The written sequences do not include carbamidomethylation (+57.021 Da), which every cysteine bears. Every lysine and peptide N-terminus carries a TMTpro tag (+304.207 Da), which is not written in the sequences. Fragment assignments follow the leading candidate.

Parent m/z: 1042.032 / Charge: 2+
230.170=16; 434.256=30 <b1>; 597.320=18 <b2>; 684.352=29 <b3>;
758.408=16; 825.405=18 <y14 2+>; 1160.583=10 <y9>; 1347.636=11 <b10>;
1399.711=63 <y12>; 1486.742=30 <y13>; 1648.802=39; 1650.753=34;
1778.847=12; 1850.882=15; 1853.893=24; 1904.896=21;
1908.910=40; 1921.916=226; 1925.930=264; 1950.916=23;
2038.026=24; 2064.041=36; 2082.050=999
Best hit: EYSPAATTAENGGGK plus a sodium ion in place of a proton (+21.982 Da), site not determined
Chance of being right: 40%
Precursor neutral mass: 2082.049 Da

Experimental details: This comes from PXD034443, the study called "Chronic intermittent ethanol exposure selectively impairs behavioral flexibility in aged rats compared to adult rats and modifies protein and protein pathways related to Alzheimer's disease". Source organism: Rattus norvegicus. The sample: material: hippocampus; time: young adult (8 weeks old at start); tmt mix: ethanol gavage and water gavage rats; fraction: 18. Digestion was done with trypsin. The mass spectrometer used for acquisition was Q Exactive HF.